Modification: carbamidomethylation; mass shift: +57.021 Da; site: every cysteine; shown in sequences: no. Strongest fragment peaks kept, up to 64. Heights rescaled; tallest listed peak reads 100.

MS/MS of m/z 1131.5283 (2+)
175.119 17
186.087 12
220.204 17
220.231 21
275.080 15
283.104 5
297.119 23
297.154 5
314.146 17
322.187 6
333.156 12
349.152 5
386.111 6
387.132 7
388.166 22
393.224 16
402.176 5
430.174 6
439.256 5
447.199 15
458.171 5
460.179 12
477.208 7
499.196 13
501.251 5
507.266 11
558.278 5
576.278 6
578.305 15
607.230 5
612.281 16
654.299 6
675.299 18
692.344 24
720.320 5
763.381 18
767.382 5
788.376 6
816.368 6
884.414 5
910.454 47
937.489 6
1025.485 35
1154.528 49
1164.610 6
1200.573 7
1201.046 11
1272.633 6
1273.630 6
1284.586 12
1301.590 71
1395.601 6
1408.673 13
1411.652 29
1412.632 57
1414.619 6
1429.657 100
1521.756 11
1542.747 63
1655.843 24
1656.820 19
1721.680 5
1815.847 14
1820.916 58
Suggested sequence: FGQNCLIQFEDFANANAFR (almost certain)
Modifications: only the fixed ones
Formula: C101H144N28O30S
Error: +4.3 ppm
Matched intensity: 65%
Bond coverage: 16 of 18
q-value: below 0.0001
Measured neutral mass: 2261.042 Da
Order taken from the database: F1-Q3
Peak identities: 175.119 (y_1), 322.187 (y_2), 393.224 (y_3), 507.266 (y_4), 578.305 (y_5), 692.344 (y_6), 763.381 (y_7), 910.454 (y_8), 1025.485 (y_9), 1154.528 (y_10), 1301.590 (y_11), 1429.657 (y_12), 1542.747 (y_13), 1655.843 (y_14), 1815.847 (y_15), 333.156 (b_3), 447.199 (b_4), 607.230 (b_5), 720.320 (b_6), 1284.586 (y_11-NH3), 1411.652 (y_12-H2O), 1412.632 (y_12-NH3), 430.174 (b_4-NH3), 816.368 (b_7-NH3), 186.087 (internal-GQ), 275.080 (internal-NC), 388.166 (internal-NCL), 501.251 (internal-NCLI)

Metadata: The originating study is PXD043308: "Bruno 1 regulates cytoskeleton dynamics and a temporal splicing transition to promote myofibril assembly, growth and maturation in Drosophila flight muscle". The sample derives from Drosophila melanogaster. The study examines how the CELF family RNA-binding protein Bruno 1 (Bru1) controls myofibril assembly, growth and maturation and a developmental splicing transition in Drosophila indirect flight muscle. Whole-proteome label-free mass spectrometry compared control (w1118) and bru1 mutant (bru1M2) flight muscle at 72 h after puparium formation and in 1-day adults, with 4 biological replicates per genotype, alongside mRNA-Seq. Protease: trypsin. Acquired on Q Exactive HF with HCD.